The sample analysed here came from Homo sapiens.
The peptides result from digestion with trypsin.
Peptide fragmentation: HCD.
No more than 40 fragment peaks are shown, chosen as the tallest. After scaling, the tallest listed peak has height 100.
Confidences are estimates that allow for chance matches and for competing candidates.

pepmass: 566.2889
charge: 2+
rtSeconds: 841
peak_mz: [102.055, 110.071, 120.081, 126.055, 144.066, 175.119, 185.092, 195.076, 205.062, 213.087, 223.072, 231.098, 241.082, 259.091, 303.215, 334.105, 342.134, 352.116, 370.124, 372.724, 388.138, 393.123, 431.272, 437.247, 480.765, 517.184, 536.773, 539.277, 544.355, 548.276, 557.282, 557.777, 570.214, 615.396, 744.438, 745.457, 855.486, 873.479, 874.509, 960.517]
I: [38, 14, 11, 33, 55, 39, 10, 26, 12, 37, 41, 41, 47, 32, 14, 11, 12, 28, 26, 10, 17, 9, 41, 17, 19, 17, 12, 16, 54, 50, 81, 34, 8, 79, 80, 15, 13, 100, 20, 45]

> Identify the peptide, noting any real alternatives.
(ac)-ESEEALQKR (very strong, 99%)

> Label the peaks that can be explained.
imm(E) (102.055); a1 (144.066); y1 (175.119); a2 (231.098); b2-H2O (241.082); b2 (259.091); y2 (303.215); b3-H2O (370.124); y6²⁺ (372.724); b3 (388.138); y3 (431.272); y7²⁺ (437.247); y8²⁺ (480.765); b4 (517.184); y4 (544.355); p-H2O²⁺ (557.282); p-NH3²⁺ (557.777); b5-H2O (570.214); y5 (615.396); y6 (744.438); y7 (873.479); y8 (960.517)